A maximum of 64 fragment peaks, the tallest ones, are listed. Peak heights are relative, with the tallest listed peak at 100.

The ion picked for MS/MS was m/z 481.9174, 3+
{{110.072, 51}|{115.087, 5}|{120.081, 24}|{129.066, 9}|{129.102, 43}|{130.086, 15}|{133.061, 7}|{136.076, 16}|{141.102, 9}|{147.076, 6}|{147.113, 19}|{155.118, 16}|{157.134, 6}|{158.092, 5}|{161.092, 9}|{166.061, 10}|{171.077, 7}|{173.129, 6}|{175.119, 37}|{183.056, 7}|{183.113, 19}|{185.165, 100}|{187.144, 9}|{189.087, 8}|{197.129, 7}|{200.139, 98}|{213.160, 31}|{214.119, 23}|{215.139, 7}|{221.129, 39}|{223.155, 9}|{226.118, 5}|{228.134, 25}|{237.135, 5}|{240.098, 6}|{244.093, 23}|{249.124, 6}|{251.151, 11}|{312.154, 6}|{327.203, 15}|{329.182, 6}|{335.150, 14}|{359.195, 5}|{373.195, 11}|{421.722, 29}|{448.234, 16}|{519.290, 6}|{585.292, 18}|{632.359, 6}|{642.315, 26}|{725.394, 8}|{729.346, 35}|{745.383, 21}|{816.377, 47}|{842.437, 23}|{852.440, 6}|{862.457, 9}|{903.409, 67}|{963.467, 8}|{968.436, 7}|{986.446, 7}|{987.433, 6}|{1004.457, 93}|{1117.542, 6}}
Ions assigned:
185.165 → a2
200.139 → internal-NI-CO
1004.457 → y9
903.409 → y8
110.072 → Imm-H
816.377 → y7
175.119 → y1
729.346 → y6
213.160 → b2
642.315 → y5
228.134 → internal-NI
214.119 → internal-VN
585.292 → y4
448.234 → y3
327.203 → b3
335.150 → y2
251.151 → internal-HL
161.092 → internal-TS-CO
223.155 → internal-HL-CO
187.144 → internal-IT-CO
189.087 → internal-TS
197.129 → internal-IT-H2O
215.139 → internal-IT
986.446 → y9-H2O
171.077 → internal-TS-H2O
1117.542 → y10
987.433 → y9-NH3
329.182 → internal-NIT
158.092 → y1-NH3
Candidate: IVNITSSSGHLC(cam)R [very strong]
PTMs: carbamidomethylation on C12 | Monoisotopic mass: 1442.7300 Da | Precursor mass error: +0.3 ppm | Neutral mass: 1442.730 Da

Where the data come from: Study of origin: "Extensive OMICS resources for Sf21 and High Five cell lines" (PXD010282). The study's record names Spodoptera frugiperda and Trichoplusia ni. Experimental condition: strain: Sf21; material: cells; extract: tryptic peptides, high pH reversed-phase prefractionated; method: MaxQuant Andromeda peak list, HCD FTMS. The protein sample was treated with trypsin for digestion. Multiply charged fragments may be listed at their singly charged m/z, since the data were charge-deconvoluted.